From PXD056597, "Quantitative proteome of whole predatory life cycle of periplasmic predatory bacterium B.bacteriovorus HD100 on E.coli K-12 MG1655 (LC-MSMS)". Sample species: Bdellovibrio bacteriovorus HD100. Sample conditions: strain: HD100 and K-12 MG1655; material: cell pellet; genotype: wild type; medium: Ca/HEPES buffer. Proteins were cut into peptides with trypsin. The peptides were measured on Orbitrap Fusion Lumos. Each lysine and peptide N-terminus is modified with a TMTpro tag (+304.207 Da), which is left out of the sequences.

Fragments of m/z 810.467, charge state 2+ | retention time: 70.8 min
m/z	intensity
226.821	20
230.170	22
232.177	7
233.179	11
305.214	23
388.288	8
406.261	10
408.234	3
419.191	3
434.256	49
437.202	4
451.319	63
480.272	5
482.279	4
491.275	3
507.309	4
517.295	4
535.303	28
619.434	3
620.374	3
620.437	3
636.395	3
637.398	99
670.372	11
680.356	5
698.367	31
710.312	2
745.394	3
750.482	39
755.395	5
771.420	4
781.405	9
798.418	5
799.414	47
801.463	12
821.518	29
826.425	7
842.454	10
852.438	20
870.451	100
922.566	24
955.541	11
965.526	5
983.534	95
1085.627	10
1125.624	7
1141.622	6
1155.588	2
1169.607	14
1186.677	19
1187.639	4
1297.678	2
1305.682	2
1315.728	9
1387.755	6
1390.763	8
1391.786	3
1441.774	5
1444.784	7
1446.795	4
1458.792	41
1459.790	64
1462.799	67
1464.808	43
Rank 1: ETYTAIWK (99%)
Modified residues: only the fixed ones | Elemental formula: C64[13C]14H120N12[15N]4O20 | Explained intensity: 67% | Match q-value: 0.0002 | From protein: RNA polymerase sigma factor SigA (rpoD, Q6MR57) | Residues: 356-363 | Measured neutral mass: 1618.919 Da
Peak annotations:
y1 +K 451.319
y2 +W 637.398
y3 +I 750.482
y4 +A 821.518
y5 +T 922.566
y6 +Y 1085.627
y7 +T 1186.677
b1 +E 434.256
b2 +T 535.303
b3 +Y 698.367
b4 +T 799.414
b5 +A 870.451
b6 +I 983.534
b7 +W 1169.607
y2-NH3 620.374
b2-H2O 517.295
b3-H2O 680.356
b4-H2O 781.405
b5-H2O 852.438
b6-H2O 965.526
a1 406.261
a2 507.309
a3 670.372
a4 771.420
a5 842.454
a6 955.541
a7 1141.622
parent-H2O 2+ 801.463
int TYTA 437.202
cleaved tag 305.214